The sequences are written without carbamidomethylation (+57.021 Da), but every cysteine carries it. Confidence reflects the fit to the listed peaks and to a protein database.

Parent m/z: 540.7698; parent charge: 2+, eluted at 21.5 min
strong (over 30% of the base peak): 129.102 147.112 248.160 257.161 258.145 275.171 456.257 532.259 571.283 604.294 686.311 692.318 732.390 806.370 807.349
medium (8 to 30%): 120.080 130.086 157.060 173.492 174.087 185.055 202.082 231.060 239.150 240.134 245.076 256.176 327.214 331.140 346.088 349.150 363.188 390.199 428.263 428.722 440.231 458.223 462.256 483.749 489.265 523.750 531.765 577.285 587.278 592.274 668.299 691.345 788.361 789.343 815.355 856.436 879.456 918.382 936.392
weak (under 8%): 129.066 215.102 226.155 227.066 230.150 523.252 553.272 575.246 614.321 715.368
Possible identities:
- NSFKDVDQK - confident, 99%
PTMs: none
Molecular formula: C46H73N13O17
Monoisotopic mass: 1079.5247 Da
Explained intensity: 55%
Backbone bonds with an ion: 8 of 8
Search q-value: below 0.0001
Observed mass: 1079.525 Da
Order not fixed by the main ion series: none
Interpreted peaks: {"y(1)": 147.112, "y(2)": 275.171, "y(3)": 390.199, "y(4)": 489.265, "y(5)": 604.294, "y(6)": 732.390, "y(7)": 879.456, "y(7) 2+": 440.231, "y(8) 2+": 483.749, "b(2)": 202.082, "b(3)": 349.150, "b(5)": 592.274, "b(6)": 691.345, "b(7)": 806.370, "y(1)-H2O": 129.102, "y(1)-NH3": 130.086, "y(2)-H2O": 257.161, "y(2)-NH3": 258.145, "y(6)-NH3": 715.368, "b(2)-NH3": 185.055, "b(3)-H2O": 331.140, "b(5)-NH3": 575.246, "b(7)-H2O": 788.361, "b(7)-NH3": 789.343, "a(2)": 174.087, "p-H2O 2+": 531.765, "p-NH3 2+": 532.259, "int DV": 215.102, "int KDVD": 458.223, "immonium F": 120.080}
Further peaks fit a co-eluting peptide: RVAEDDEDDDVDTK, charge 3, m/z 541.23; its peaks: y(2) 248.160, b(2) 256.176, b(3) 327.214, y(3) 363.188, b(4) 456.257, y(4) 462.256, b(5) 571.283, y(5) 577.285, b(6) 686.311, b(7) 815.355

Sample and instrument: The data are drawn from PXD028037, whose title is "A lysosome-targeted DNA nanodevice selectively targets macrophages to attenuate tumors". Material from Mus musculus was analysed. Digestion was done with trypsin. Instrument: Orbitrap Fusion Lumos, HCD.